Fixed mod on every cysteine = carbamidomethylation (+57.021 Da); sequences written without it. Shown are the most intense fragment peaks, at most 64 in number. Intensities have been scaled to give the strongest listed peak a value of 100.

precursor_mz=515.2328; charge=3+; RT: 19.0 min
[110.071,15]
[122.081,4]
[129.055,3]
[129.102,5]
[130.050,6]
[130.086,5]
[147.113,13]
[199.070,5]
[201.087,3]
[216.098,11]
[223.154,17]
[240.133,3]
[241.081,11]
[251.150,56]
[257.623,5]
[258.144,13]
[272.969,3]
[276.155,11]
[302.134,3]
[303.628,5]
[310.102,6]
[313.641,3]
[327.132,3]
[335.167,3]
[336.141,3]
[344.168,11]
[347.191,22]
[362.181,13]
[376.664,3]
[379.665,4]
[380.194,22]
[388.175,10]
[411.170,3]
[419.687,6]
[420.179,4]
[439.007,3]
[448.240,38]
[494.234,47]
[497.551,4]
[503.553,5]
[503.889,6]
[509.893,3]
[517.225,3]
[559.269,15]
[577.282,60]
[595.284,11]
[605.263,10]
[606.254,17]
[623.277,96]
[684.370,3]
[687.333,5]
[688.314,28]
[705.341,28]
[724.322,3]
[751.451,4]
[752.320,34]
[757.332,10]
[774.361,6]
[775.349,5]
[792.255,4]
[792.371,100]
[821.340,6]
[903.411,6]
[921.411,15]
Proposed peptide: HLENEESQETAEK
Chance of being right: 99%
Mods: none | Mass error: -2.1 ppm | Share of listed intensity explained: 88% | Bonds covered: 11 of 12 | Protein match: Protein FAM170A (FAM170A, A1A519) | Location: 9-21 | Species: Homo sapiens | Observed mass: 1542.677 Da
What each peak is:
[110.071,15] <imm. H>
[122.081,4] <?>
[129.055,3] <?>
[129.102,5] <y1-H2O>
[130.050,6] <?>
[130.086,5] <y1-NH3>
[147.113,13] <y1>
[199.070,5] <?>
[201.087,3] <AE internal>
[216.098,11] <SQ internal>
[223.154,17] <a2>
[240.133,3] <?>
[241.081,11] <?>
[251.150,56] <b2>
[257.623,5] <?>
[258.144,13] <y2-H2O>
[272.969,3] <?>
[276.155,11] <y2>
[302.134,3] <ETA internal>
[303.628,5] <b5-NH3++>
[310.102,6] <?>
[313.641,3] <?>
[327.132,3] <?>
[335.167,3] <?>
[336.141,3] <?>
[344.168,11] <y6-H2O++>
[347.191,22] <y3>
[362.181,13] <b3-H2O>
[376.664,3] <b6++>
[379.665,4] <?>
[380.194,22] <b3>
[388.175,10] <y7-NH3++>
[411.170,3] <b7-H2O++>
[419.687,6] <?>
[420.179,4] <b7++>
[439.007,3] <?>
[448.240,38] <y4>
[494.234,47] <b4>
[497.551,4] <?>
[503.553,5] <?>
[503.889,6] <?>
[509.893,3] <?>
[517.225,3] <?>
[559.269,15] <y5-H2O>
[577.282,60] <y5>
[595.284,11] <a5>
[605.263,10] <b5-H2O>
[606.254,17] <b5-NH3>
[623.277,96] <b5>
[684.370,3] <?>
[687.333,5] <y6-H2O>
[688.314,28] <y6-NH3>
[705.341,28] <y6>
[724.322,3] <a6>
[751.451,4] <?>
[752.320,34] <b6>
[757.332,10] <?>
[774.361,6] <y7-H2O>
[775.349,5] <y7-NH3>
[792.255,4] <?>
[792.371,100] <y7>
[821.340,6] <b7-H2O>
[903.411,6] <y8-H2O>
[921.411,15] <y8>

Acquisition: The sample was obtained from Homo sapiens. Proteins were digested with trypsin. Method used for fragmentation: HCD.